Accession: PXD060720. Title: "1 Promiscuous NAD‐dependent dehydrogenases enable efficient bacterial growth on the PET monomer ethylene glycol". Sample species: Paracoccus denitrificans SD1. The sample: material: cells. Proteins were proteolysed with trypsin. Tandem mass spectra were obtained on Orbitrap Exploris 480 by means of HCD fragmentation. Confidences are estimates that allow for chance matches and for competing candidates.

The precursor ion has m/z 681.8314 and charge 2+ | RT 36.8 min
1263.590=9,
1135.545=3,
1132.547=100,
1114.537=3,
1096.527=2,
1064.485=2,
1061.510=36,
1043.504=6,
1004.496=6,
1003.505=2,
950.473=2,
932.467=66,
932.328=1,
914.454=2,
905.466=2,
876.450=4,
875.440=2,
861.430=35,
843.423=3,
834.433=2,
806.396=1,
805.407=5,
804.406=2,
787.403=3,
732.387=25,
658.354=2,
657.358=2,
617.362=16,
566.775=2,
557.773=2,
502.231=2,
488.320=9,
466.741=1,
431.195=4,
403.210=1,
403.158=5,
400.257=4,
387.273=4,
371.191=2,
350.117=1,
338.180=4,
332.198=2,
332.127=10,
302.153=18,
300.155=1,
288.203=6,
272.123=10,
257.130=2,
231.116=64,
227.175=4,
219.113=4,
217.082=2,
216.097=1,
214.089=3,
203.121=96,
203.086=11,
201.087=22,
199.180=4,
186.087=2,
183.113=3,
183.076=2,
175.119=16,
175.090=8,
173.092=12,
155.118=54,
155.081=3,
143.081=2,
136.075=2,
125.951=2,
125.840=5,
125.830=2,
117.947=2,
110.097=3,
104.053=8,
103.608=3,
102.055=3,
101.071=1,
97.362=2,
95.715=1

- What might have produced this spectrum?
  VMAEAEDETVLR
Confidence in the match: 0.99
Competing matches: n/a

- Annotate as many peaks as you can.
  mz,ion
1132.547,y10
203.121,a2
932.467,y8
231.116,b2
1061.510,y9
861.430,y7
732.387,y6
201.087,int AE
302.153,b3
617.362,y5
175.119,y1
173.092,int AE-CO
203.086,int MA
332.127,int MAE
272.123,int AEA
488.320,y4
1263.590,y11
175.090,int MA-CO
104.053,M immonium
288.203,y2
1043.504,y9-H2O
387.273,y3
431.195,b4
1114.537,y10-H2O
102.055,E immonium
843.423,y7-H2O
557.773,y10-H2O^2
502.231,b5
914.454,y8-H2O
183.076,int AE-H2O
566.775,y10^2
466.741,y8^2

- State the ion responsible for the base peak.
  The peak at m/z 1132.547 is assigned to y10, which represents the last 10 residues (AEAEDETVLR), charge 1+.

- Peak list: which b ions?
  b2, b3, b4 and b5.

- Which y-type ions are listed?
  y1, y2, y3, y4, y5, y6, y7, y8, y9, y10 and y11.